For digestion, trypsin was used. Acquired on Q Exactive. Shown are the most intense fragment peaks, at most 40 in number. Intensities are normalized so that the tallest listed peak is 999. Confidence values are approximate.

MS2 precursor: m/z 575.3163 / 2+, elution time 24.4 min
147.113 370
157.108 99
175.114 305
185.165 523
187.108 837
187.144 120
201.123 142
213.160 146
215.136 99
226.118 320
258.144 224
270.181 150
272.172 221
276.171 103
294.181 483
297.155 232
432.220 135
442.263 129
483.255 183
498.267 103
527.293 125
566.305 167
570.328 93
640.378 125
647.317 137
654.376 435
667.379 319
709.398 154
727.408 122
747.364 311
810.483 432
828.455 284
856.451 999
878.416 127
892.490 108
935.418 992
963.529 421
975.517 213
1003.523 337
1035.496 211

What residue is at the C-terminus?
Lysine (K).

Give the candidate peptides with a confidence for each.
LRQELSEFK
How sure: near certain

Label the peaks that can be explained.
  147.113 y1
  294.181 y2
  527.293 b4
  640.378 b5
  727.408 b6
  856.451 b7
  1003.523 b8
  276.171 y2-H2O
  709.398 b6-H2O
  828.455 a7
  566.305 precursor-H2O++

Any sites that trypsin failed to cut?
The number of missed sites is 1: after R2.

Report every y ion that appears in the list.
y1 and y2.

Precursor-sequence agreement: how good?
Theoretical m/z 575.3168; mass error -0.8 ppm.

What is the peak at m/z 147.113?
That's y1 at m/z 147.113, in other words the last residue (K), charge 1+.